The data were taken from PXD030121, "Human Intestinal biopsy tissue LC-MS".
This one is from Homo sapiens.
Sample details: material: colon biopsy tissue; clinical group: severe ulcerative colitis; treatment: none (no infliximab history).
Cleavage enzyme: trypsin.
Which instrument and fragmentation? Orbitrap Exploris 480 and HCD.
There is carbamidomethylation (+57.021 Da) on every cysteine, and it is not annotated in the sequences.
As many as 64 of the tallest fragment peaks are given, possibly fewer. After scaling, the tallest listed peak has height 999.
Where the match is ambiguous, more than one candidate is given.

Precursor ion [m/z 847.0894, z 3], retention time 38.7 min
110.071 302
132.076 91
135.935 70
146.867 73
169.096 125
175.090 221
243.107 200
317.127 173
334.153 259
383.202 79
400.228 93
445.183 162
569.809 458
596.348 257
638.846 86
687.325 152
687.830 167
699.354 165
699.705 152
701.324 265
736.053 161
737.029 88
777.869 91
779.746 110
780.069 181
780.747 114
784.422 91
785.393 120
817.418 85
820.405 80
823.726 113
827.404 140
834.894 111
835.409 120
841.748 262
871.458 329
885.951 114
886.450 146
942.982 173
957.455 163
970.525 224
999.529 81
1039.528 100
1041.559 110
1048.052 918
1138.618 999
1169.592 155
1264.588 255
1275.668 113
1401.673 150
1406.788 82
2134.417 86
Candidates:
1. AMNQPLNHMNLHPAVSSTPVPQR (confidence 99%)
Theoretical neutral mass: 2538.2584 Da | Precursor error: -4.7 ppm | Backbone bonds with an ion: 14 of 22 | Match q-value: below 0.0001 | Species: Homo sapiens | Precursor neutral mass: 2538.246 Da | Order taken from the database: A1-N3, M9-L11, S17-T18, P19-V20, P21-R23
Matched peaks:
110.071 H immonium
169.096 int(PA)
175.090 a2+
243.107 int(NQ)
317.127 b3+
383.202 y3-NH3+
400.228 y3+
445.183 b4+
569.809 y11++
596.348 y5+
701.324 b12++
784.422 y7+
817.418 y15++
834.894 b15++
871.458 y8+
885.951 y16++
886.450 y16++ isotope
942.982 y17++
970.525 y9+
999.529 y18++
1039.528 y19-NH3++
1041.559 y10+
1048.052 y19++
1138.618 y11+
1264.588 b11+
1275.668 y12+